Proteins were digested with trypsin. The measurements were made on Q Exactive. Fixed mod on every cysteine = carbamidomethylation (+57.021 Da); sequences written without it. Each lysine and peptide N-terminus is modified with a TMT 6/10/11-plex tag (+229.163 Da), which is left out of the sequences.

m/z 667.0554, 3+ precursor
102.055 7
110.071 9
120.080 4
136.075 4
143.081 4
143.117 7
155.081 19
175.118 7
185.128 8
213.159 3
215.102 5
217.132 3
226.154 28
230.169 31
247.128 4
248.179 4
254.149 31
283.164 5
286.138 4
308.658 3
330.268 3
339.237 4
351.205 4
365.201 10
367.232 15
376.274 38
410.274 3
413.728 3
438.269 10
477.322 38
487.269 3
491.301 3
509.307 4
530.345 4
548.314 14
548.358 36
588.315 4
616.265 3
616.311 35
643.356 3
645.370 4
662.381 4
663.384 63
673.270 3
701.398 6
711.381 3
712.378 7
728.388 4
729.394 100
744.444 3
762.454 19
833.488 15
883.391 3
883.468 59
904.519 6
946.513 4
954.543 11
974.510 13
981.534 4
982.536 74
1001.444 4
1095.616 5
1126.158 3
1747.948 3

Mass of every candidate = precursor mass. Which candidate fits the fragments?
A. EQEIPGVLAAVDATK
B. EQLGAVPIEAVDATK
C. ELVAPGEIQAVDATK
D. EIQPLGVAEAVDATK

A; EQEIPGVLAAVDATK. Matched fragment ions of the b and y series: 14 for A, 7 for B, 6 for C and 6 for D.

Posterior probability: 99%
Peak labels: b4 (729.39); b7 (982.54); y4 (663.38); b6 (883.47); y2 (477.32); y1 (376.27); y3 (548.36); b3 (616.31); internal PGV (254.15); intact tag (230.17); y5 (762.45); internal PG (155.08); internal IPGV (367.23); y6 (833.49); a7 (954.54); internal PGVLA (438.27); internal LA (185.13); imm(E) (102.06); a4 (701.40); y7 (904.52); b8 (1095.62); internal VD (215.10); y4-H2O (645.37); y3-H2O (530.35); a3 (588.32); internal AA (143.08); y8²⁺ (509.31); internal AVD (286.14); y5-H2O (744.44); internal VL (213.16); b2 (487.27); b4-H2O (711.38)